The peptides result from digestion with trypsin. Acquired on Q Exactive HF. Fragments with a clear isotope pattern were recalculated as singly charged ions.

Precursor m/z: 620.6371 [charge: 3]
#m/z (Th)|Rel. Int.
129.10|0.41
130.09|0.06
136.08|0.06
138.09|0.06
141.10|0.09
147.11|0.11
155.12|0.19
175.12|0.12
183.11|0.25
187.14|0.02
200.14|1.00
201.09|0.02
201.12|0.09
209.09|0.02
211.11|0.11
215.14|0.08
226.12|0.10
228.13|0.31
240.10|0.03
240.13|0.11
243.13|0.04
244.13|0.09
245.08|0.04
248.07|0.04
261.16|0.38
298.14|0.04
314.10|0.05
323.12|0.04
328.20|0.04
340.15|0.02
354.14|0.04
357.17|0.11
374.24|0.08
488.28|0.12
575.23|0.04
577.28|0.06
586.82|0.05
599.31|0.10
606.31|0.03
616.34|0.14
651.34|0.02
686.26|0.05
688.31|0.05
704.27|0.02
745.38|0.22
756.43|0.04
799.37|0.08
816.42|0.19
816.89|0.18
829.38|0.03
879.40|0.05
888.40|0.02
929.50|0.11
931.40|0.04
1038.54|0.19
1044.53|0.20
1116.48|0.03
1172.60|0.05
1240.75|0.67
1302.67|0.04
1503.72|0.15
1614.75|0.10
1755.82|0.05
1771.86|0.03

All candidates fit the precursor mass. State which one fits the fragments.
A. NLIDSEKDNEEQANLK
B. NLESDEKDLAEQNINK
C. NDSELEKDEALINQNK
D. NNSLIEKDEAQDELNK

B. Matched ions (b and y): 4 for A, 16 for B, 8 for C and 4 for D.

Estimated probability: 0.99
Assignments: y1-H2O 129.10, y1-NH3 130.09, y1 147.11, a2 200.14, int(AE) 201.09, b2-NH3 211.11, int(LE-CO) 215.14, b2 228.13, int(LE) 243.13, y2-NH3 244.13, int(DE) 245.08, y2 261.16, b3-NH3 340.15, b3 357.17, y3 374.24, y4 488.28, y10^2+ 586.82, y5-NH3 599.31, y5 616.34, y11^2+ 651.34, y6 745.38, y7 816.42, y14^2+ 816.89, y8 929.50, b8 931.40, y9 1044.53, y13 1503.72, y14-H2O 1614.75